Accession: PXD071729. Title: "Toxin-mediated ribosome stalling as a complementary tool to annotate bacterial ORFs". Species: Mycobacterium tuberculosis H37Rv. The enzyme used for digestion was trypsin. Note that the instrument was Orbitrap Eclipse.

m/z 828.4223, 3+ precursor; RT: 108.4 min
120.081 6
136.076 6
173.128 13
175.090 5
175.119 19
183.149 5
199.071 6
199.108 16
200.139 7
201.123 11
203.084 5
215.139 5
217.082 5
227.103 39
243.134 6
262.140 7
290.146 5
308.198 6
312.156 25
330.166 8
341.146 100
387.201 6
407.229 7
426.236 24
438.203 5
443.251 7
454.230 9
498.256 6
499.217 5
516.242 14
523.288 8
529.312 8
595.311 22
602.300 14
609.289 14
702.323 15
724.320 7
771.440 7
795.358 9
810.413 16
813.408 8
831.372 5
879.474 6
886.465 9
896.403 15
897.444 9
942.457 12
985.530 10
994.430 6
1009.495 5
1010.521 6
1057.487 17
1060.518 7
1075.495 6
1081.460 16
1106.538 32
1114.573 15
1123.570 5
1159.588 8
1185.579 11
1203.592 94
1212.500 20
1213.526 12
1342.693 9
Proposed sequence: LSDEAAVAGQFDGVLLSPGPGTPER [90%]
Mods: none
Calculated monoisotopic mass: 2482.2340 Da
Precursor error: +4.5 ppm
Cleavages seen: 7 of 24
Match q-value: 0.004
Protein's organism: Mycobacterium tuberculosis
Measured neutral mass: 2482.245 Da
Residues whose order the peaks leave open: D3-Q10, F11-L15, P18-E24
Interpreted peaks: imm(F) (120.081), a2 (173.128), y1 (175.119), b2 (201.123), y8 (810.413), y9 (897.444), b10 (942.457), y10 (1010.521), y24++ (1185.579)
Further peaks fit a co-eluting peptide: TVIEVEVDEIGPSLR, charge 2, m/z 828.45; its peaks: b4 (443.251), y5 (529.312), y7 (771.440), y8 (886.465), y9 (985.530), y10 (1114.573), y12 (1342.693)